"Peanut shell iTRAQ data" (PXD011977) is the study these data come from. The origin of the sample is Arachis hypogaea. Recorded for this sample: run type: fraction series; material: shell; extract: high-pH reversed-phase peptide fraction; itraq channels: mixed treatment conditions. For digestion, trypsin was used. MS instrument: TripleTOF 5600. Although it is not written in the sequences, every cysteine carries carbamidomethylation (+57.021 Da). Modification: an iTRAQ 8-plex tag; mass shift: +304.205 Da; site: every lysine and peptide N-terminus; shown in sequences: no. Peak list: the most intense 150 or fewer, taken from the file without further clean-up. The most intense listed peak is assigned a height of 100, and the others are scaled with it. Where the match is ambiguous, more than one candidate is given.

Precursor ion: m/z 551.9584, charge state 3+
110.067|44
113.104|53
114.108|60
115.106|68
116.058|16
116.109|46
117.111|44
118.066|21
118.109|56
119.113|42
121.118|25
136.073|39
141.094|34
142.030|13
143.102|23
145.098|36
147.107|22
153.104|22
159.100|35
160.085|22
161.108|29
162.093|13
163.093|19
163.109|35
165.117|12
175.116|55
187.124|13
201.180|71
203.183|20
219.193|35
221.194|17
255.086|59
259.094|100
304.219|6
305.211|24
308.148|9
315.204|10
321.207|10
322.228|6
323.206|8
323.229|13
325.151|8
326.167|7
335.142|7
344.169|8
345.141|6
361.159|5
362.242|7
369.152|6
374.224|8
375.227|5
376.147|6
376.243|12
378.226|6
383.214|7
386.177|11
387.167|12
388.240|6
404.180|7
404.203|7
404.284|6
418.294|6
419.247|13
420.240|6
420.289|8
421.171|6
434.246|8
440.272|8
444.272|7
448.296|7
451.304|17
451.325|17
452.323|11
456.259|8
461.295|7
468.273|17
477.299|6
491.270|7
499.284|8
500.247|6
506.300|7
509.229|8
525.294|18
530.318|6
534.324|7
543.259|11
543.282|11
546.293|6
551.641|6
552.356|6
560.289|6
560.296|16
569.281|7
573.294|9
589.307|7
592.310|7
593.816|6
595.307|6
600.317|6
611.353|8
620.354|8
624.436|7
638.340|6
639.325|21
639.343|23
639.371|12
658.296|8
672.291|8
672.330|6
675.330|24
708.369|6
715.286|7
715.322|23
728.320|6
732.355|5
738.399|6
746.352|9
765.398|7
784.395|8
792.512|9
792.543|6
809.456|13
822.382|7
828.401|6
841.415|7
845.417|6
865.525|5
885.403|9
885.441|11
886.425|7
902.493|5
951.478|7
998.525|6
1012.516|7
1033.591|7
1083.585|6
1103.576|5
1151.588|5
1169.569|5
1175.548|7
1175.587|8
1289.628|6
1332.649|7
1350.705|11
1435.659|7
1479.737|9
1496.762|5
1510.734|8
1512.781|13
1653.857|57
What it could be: {"YGNLGLGDRNDR": 0.99}
Share of listed intensity explained: 35%
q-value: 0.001
Neutral mass: 1652.853 Da
Order not shown by the fragments: L4-G5, L6-G7, N10-D11
Labelled peaks:
y1: 175.116
y3: 404.180
y4: 560.289
y5: 675.330
y7: 845.417
b1: 468.273
b2: 525.294
b3: 639.343
b5: 809.456
b11: 1479.737
y3-18: 386.177
y3-17: 387.167
y4-17: 543.259
y5-17: 658.296
y6-17: 715.322
y7-17: 828.401
y8-17: 885.403
y11-17: 1169.569
a1: 440.272
a3: 611.353
prec: 1653.857
Y immonium: 136.073
tag ion: 305.211
reporter: 113.104
reporter: 114.108
reporter: 115.106
reporter: 116.109
reporter: 117.111
reporter: 118.109
reporter: 119.113
reporter: 121.118